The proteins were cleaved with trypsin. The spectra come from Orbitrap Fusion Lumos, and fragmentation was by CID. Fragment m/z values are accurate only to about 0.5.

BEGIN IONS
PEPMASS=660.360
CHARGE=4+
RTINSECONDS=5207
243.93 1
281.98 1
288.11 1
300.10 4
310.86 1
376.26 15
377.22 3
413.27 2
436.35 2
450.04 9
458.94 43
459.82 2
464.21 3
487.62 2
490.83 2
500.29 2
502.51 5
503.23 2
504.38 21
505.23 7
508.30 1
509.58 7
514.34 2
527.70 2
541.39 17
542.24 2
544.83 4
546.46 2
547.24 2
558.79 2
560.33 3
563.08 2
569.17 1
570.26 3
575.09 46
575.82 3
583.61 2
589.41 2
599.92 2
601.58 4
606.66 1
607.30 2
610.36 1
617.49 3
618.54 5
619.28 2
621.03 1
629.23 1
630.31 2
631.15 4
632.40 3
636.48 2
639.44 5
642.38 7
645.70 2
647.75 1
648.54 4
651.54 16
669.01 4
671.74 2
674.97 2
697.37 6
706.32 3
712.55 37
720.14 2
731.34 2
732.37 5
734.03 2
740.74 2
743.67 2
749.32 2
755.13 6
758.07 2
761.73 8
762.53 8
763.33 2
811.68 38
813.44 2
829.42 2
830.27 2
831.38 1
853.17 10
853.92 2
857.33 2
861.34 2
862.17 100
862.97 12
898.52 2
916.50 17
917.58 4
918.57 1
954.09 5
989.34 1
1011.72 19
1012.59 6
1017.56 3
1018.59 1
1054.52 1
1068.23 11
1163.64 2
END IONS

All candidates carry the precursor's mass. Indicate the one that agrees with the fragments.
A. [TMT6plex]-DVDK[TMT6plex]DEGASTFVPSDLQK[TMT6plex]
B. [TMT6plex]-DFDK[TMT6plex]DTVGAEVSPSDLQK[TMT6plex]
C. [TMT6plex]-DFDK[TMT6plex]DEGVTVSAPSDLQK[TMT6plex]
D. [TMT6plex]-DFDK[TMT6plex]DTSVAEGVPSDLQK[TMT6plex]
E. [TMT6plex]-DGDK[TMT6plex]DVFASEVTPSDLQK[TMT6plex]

Pick E, [TMT6plex]-DGDK[TMT6plex]DVFASEVTPSDLQK[TMT6plex]. Counting the matched b and y ions gives 12 for A, 14 for B, 11 for C, 14 for D and 19 for E.

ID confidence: 99%
Annotated peaks:
m/z 376.26: y1
m/z 504.38: y2
m/z 617.49: y3
m/z 732.37: y4
m/z 916.50: y6
m/z 458.94: y6++
m/z 1017.56: y7
m/z 697.37: b9++
m/z 761.73: b10++
m/z 811.68: b11++
m/z 862.17: b12++
m/z 954.09: b14++
m/z 1011.72: b15++
m/z 1068.23: b16++
m/z 853.17: b12-H2O++
m/z 377.22: y1 13C
m/z 505.23: y2 13C
m/z 917.58: y6 13C
m/z 1018.59: y7 13C